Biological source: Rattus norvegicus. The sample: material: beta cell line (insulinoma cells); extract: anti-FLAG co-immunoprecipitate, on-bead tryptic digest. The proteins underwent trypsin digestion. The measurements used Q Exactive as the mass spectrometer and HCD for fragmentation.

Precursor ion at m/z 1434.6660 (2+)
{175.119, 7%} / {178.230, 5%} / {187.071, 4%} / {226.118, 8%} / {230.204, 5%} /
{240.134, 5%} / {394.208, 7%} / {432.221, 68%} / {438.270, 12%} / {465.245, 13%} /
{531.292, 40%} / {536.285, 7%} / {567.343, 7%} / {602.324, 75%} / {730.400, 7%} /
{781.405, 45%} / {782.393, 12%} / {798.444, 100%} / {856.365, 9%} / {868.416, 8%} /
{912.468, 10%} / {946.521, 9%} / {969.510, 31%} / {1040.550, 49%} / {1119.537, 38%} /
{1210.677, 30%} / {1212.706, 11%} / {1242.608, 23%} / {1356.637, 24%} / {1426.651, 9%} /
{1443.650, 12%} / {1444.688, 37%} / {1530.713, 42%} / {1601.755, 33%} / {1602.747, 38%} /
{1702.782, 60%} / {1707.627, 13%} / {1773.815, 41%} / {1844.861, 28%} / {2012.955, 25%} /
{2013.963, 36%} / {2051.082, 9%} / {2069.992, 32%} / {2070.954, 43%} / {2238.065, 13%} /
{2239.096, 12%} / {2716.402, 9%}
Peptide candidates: {"VEGEESPAGPAAATASSNSDAGNPVAVQER": "99%"}
Share of listed intensity explained: 78% | Bonds covered: 17 of 29 | From protein: protein-serine/threonine phosphatase (Ppm1b, A0A0G2K7Q5) | Residues: 442-471 | Protein's organism: Rattus norvegicus | Residues the ladder does not order: V1-S6, P7-A8, P10-A11, S19-D20, G22-N23, P24-V25, Q28-E29
What each peak is: y1 175.12 | internal-EG 187.07 | internal-PAG 226.12 | internal-PAA 240.13 | internal-PAGPA 394.21 | y3 432.22 | internal-PAGPAA 465.25 | y4 531.29 | y5 602.32 | y7-NH3 781.41 | y7 798.44 | b9 856.37 | y9 969.51 | y10 1040.55 | y24^2 1119.54 | y12 1242.61 | y13 1356.64 | y14-NH3 1426.65 | y15 1530.71 | y16 1601.76 | y16 M+1 1602.75 | y17 1702.78 | y18 1773.82 | y19 1844.86 | y21 2012.96 | y21 M+1 2013.96 | y22 2069.99 | y24 2238.07